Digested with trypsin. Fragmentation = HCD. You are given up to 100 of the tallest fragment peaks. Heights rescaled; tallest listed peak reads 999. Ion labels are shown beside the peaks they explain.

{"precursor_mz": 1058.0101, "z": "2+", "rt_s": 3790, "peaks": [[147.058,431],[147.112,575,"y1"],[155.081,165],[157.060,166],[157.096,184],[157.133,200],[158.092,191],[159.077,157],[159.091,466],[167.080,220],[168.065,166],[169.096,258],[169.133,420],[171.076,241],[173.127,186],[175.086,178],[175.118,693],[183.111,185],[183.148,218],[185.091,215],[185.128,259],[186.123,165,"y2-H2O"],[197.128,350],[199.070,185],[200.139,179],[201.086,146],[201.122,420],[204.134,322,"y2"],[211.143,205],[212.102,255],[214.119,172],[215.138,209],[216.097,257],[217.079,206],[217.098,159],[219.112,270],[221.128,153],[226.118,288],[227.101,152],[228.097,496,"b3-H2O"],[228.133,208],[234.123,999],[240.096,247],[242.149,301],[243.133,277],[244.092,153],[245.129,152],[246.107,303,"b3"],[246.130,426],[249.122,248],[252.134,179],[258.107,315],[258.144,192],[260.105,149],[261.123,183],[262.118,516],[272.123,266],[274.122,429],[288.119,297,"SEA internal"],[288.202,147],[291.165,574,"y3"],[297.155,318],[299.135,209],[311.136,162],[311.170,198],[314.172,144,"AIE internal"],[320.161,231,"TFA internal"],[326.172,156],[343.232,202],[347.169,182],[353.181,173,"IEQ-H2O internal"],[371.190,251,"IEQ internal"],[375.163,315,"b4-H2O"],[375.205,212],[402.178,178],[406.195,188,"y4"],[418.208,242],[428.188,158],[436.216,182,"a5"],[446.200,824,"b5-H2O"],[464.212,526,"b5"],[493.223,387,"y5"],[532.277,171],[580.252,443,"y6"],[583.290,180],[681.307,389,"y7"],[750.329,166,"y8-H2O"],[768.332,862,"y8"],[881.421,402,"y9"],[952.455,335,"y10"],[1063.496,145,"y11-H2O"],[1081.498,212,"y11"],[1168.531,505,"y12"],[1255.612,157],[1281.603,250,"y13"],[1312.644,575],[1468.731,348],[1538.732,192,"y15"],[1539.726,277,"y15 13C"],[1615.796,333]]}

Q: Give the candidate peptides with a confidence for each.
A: SGTFAIEQLSEALSTSSDSGK, probability 0.99

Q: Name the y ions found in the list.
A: y1, y2, y3, y4, y5, y6, y7, y8, y9, y10, y11, y12, y13 and y15.

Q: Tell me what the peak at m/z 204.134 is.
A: The peak at m/z 204.134 comes from y2, that is, the last 2 residues (GK), charge 1+.

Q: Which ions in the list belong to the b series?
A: b3 and b5.